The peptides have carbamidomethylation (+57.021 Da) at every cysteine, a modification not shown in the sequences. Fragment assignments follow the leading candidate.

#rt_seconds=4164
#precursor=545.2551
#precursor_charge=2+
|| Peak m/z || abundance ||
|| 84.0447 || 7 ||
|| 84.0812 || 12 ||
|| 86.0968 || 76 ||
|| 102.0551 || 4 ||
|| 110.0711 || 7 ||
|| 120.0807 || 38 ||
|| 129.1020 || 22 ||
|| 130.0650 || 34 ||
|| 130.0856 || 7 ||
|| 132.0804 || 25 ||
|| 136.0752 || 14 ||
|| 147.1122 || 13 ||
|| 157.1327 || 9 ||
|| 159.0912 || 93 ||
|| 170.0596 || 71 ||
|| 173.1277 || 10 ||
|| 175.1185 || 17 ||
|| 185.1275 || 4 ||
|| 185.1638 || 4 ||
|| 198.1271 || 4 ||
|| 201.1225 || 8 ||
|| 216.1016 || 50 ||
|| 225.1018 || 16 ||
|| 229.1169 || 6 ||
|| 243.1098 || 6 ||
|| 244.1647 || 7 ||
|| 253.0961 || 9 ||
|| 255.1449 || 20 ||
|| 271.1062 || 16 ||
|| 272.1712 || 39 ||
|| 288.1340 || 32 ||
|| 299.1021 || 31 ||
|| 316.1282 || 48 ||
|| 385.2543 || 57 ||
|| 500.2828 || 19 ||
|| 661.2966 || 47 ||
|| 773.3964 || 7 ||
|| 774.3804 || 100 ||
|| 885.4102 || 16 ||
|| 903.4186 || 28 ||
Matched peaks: none
Sequence: unassigned

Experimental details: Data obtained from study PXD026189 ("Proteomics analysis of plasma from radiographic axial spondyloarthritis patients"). Sample organism: Homo sapiens. Recorded for this sample: material: depleted plasma; treatment: adalimumab; clinical group: axial spondyloarthritis, non-responder. The digesting enzyme was trypsin. Acquisition instrument: Q Exactive HF.